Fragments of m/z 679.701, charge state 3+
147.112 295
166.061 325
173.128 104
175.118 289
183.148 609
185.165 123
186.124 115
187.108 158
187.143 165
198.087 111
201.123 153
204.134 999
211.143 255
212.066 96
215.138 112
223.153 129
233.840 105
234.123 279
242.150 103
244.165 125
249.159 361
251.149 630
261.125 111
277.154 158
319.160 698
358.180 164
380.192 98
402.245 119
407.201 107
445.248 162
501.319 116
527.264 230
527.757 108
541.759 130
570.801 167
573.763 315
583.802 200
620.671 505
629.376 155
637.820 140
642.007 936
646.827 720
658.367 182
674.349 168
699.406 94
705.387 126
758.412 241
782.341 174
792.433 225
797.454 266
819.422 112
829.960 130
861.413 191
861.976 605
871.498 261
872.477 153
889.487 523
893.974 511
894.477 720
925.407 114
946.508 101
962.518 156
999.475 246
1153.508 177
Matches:
  IHEM(+15.99)IRQEILEQVLNR, probability 99%
Modified residues: oxidation on M4 | Elemental formula: C87H149N27O27S | Calculated monoisotopic mass: 2036.0837 Da | Explained intensity: 35% | Cleavages seen: 10 of 15 | Source protein: Fanconi anemia group I protein (FANCI, Q9NVI1) | Protein positions: 432-447 | Precursor neutral mass: 2036.081 Da | Order not fixed by the main ion series: M4-E8, L14-N15
Interpreted peaks: 642.01 -> y15^3, 894.48 -> y14^2 isotope, 251.15 -> b2, 861.98 -> y14-CH4SO^2, 893.97 -> y14^2, 175.12 -> y1, 871.50 -> y7, 758.41 -> y6, 527.26 -> b8^2, 583.80 -> b9^2, 658.37 -> precursor-CH4SO^3, 962.52 -> y15^2, 629.38 -> y5, 223.15 -> a2, 402.25 -> y3, 501.32 -> y4, 527.76 -> b8^2 isotope, 380.19 -> b3

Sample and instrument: In terms of species, the sample is from Homo sapiens. Note that the instrument was Q Exactive.